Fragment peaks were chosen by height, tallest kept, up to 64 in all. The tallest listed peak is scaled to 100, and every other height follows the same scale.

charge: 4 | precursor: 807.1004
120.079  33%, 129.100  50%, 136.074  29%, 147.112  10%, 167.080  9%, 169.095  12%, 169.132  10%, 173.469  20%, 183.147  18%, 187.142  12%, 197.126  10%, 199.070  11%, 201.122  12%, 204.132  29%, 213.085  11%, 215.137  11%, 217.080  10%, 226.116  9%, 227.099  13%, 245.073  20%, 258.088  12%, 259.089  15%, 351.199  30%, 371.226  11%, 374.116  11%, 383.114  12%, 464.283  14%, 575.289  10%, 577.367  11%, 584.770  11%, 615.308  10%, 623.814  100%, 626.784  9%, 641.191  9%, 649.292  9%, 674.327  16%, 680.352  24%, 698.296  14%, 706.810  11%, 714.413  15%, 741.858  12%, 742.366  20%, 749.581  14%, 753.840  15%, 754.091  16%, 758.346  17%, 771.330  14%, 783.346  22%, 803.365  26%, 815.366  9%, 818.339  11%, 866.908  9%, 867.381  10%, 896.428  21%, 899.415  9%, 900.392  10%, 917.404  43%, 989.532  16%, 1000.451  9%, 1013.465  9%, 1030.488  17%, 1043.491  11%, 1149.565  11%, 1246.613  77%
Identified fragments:
ion	m/z
y1	147.11
y2	204.13
y3	351.20
y4	464.28
y5	577.37
y6	714.41
y8	989.53
y9	1149.57
y9^2	575.29
y10	1246.61
y10^2	623.81
y11^2	680.35
y14^2	866.91
b3	371.23
b6	674.33
b7	803.37
b8	917.40
b9	1030.49
y1-18	129.10
y10-17^2	615.31
b8-18	899.42
b8-17	900.39
b9-17	1013.47
internal ES-18	199.07
internal ES	217.08
internal ED	245.07
internal PC[Carbamidomethyl]	258.09
internal EE	259.09
internal EDE	374.12
internal PC[Carbamidomethyl]FQHL	783.35
imm F	120.08
Peptide call: KLESSEENLS[Phospho]S[Phospho]EDEELPC[Carbamidomethyl]FQHLLFGK, confident
Modifications: phosphorylation on S10, phosphorylation on S11 and carbamidomethylation on C18 | Molecular formula: C133H207N33O54P2S | Monoisotopic mass: 3224.3662 Da | Precursor mass error: +1.9 ppm | Explained intensity: 62% | Cleavages seen: 16 of 25 | Protein match: Breast cancer type 1 susceptibility protein (BRCA1, P38398) | Taxon: Homo sapiens

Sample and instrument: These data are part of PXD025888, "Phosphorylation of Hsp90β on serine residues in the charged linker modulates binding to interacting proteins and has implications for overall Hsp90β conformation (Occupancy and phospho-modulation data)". The sample was sourced from Homo sapiens. Source instrument: Orbitrap Fusion.